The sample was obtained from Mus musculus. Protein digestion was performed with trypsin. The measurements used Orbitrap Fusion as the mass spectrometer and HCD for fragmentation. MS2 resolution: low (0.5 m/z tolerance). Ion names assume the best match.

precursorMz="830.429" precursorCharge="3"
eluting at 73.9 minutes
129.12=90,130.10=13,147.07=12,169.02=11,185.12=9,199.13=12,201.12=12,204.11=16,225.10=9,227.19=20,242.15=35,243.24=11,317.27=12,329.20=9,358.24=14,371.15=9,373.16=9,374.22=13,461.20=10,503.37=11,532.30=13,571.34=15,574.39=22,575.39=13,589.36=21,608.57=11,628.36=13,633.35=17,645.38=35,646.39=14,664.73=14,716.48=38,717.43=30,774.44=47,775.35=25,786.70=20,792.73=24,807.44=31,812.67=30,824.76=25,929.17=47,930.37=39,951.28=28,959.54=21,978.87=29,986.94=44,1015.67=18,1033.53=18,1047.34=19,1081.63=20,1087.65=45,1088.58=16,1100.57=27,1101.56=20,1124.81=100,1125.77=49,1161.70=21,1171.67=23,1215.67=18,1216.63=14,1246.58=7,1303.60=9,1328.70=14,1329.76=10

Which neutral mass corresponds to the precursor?
The neutral mass is 2488.265 Da, from (m/z − 1.00728) × 3.

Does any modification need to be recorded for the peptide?
No, none.

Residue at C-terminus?
Lysine, i.e. K.

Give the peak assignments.
y20(2+) at 1124.81; y1-H2O at 129.12; y10 at 1087.65; y7 at 716.48; b2 at 242.15; y6 at 645.38; y17(2+) at 951.28; p-H2O(3+) at 824.76; y5 at 574.39; b5 at 589.36; b10 at 1161.70; y18(2+) at 1015.67; b9 at 1033.53; y11 at 1215.67; y10 iso1 at 1088.58; b5-H2O at 571.34; y11 iso1 at 1216.63; y6 iso1 at 646.39; y12 at 1328.70; y6-NH3 at 628.36; y3 at 374.22; y1 at 147.07; y4 at 503.37; y11(2+) at 608.57; y12 iso1 at 1329.76; b3 at 329.20; a11 at 1246.58

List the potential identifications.
LKSMEAEMIQLQEELAAAERAK
Certainty: confident, 99%

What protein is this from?
Myosin-9 (Myh9, Q8VDD5), residues 1675 to 1696.